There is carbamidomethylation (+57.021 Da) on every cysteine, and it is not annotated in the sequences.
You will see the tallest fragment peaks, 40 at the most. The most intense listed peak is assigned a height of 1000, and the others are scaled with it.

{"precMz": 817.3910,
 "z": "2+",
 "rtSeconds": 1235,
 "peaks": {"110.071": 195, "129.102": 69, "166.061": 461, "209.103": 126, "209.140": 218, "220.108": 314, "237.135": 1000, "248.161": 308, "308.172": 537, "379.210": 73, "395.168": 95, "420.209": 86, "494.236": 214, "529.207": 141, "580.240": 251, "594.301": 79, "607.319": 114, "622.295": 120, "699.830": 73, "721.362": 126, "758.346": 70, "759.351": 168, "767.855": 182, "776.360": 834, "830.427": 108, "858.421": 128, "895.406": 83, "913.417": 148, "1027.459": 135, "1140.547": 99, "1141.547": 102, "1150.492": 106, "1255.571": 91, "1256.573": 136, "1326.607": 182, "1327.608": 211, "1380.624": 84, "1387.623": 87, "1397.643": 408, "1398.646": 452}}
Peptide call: VHAADINHPVCGDTK
Match confidence: 99%
Modifications: only the fixed ones
Elemental formula: C68H108N22O23S
Calculated monoisotopic mass: 1632.7678 Da
Precursor mass error: -0.2 ppm
Explained intensity: 83%
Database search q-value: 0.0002
Observed mass: 1632.767 Da
Residues the ladder does not order: P9-V10, G12-D13, T14-K15
Peaks accounted for: 110.071: H immonium, 129.102: y1-18, 209.103: internal HA, 209.140: a2, 237.135: b2, 248.161: y2, 308.172: b3, 379.210: b4, 395.168: internal HAAD, 420.209: y4, 494.236: b5, 529.207: internal PVCGD, 580.240: y5, 607.319: b6, 721.362: b7, 758.346: y7-18, 767.855: y14^2, 776.360: y7, 830.427: a8, 858.421: b8, 895.406: y8-18, 913.417: y8, 1027.459: y9, 1140.547: y10, 1141.547: y10+i, 1255.571: y11, 1256.573: y11+i, 1326.607: y12, 1327.608: y12+i, 1380.624: y13-17, 1397.643: y13, 1398.646: y13+i

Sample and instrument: Source organism: Prevotella intermedia ATCC 25611 = DSM 20706. Experimental condition: strain: ATCC 25611. The protease here was trypsin. The peptide ions were fragmented by HCD; the mass spectrometer was Orbitrap Fusion Lumos.